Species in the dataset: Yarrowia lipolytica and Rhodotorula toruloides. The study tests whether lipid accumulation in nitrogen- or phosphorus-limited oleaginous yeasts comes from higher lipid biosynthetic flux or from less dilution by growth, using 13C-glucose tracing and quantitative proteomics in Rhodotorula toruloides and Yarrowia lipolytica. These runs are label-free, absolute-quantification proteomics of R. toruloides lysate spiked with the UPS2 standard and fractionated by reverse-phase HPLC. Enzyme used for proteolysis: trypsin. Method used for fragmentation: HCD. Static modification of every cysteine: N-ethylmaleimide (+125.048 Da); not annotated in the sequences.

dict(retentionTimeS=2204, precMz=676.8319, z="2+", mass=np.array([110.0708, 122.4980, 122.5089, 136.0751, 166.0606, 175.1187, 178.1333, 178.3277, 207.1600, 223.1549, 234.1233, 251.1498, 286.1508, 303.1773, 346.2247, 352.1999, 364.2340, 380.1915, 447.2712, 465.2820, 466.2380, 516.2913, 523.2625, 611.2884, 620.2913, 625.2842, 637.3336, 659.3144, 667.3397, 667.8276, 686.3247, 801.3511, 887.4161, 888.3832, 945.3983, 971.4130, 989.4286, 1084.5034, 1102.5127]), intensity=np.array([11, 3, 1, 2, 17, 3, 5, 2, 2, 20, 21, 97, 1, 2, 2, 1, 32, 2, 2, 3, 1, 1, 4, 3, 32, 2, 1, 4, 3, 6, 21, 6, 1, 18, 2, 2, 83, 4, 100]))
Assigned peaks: [(175.1187, "y1"), (303.1773, "y3"), (466.2380, "y4"), (523.2625, "y5"), (686.3247, "y6"), (801.3511, "y7"), (888.3832, "y8"), (989.4286, "y9"), (1102.5127, "y10"), (620.2913, "y11 2+"), (251.1498, "b2"), (364.2340, "b3"), (465.2820, "b4"), (667.3397, "b6"), (887.4161, "b8"), (286.1508, "y3-NH3"), (971.4130, "y9-H2O"), (1084.5034, "y10-H2O"), (611.2884, "y11-H2O 2+"), (346.2247, "b3-H2O"), (447.2712, "b4-H2O"), (223.1549, "a2"), (667.8276, "parent-H2O 2+"), (352.1999, "internal HIT"), (110.0708, "immonium H"), (136.0751, "immonium Y")]
Top candidate: LHITSDYGYGAR, probability 0.99
Modified residues: none | Error: -2.1 ppm | Order not shown by the fragments: G10-A11